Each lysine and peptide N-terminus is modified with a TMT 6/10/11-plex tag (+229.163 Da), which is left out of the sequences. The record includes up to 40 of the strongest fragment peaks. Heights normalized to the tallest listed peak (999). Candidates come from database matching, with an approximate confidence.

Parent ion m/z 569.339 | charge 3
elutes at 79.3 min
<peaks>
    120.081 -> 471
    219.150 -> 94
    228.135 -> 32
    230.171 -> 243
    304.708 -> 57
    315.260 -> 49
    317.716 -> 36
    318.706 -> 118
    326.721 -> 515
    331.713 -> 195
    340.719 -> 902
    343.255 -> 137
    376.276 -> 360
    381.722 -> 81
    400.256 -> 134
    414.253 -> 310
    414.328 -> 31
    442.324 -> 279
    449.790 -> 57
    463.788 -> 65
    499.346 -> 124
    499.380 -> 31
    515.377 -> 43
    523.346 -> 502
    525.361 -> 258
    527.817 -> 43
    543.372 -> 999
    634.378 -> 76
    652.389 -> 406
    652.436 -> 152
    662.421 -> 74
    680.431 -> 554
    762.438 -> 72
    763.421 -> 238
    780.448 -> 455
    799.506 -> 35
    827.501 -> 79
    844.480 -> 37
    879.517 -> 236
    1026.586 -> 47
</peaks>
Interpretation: LVTHFVQEFK (confidence 99%)
Modifications: only the fixed ones; Theoretical neutral mass: 1704.9969 Da; Share of listed intensity explained: 86%; Backbone bonds with an ion: 9 of 9; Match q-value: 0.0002; Protein match: Heat shock 70 kDa protein cognate 4 (Hsc70-4, P11147); Residues: 237-246
Annotated peaks:
mz,ion
376.276,y1 +K
523.346,y2 +F
652.389,y3 +E
780.448,y4 +Q
879.517,y5 +V
1026.586,y6 +F
343.255,b1 +L
442.324,b2 +V
543.372,b3 +T
680.431,b4 +H
340.719,b4^2+
827.501,b5 +F
414.253,b5^2+
463.788,b6^2+ +V
527.817,b7^2+ +Q
634.378,y3-H2O
762.438,y4-H2O
763.421,y4-NH3
381.722,y4-H2O^2+
525.361,b3-H2O
662.421,b4-H2O
331.713,b4-H2O^2+
315.260,a1
414.328,a2
515.377,a3
652.436,a4
799.506,a5
228.135,VQ internal
120.081,imm. F
230.171,whole tag

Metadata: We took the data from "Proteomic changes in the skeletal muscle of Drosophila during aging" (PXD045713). Organism of origin: Drosophila melanogaster. Recorded for this sample: run type: fraction series; strain: w1118; material: thorax (skeletal muscle), male; mixed conditions: age 1 week and 8 weeks; fraction: 11. Proteins were cut into peptides with trypsin. The measurements used Orbitrap Fusion as the mass spectrometer and HCD for fragmentation.